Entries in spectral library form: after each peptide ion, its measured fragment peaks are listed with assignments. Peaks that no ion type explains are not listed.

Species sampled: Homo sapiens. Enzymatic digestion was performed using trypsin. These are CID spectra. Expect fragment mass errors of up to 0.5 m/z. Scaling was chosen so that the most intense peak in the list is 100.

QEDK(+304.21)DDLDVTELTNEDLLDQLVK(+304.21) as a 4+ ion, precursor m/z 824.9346
451.30   62.5 "y1"
452.27   5.9 "y1 M+1"
550.44   100.0 "y2"
551.39   14.8 "y2 M+1"
663.47   12.5 "y3"
681.81   20.5 "b9++"
732.48   15.1 "b10++"
797.37   11.4 "b11++"
853.87   8.3 "b12++"
903.91   12.6 "b13++"
917.09   37.5 "y13++"
1082.96   8.9 "b16++"
1139.59   12.4 "b17++"
1196.54   8.4 "b18++"
1317.58   14.7 "b20++"
Confidence: 0.99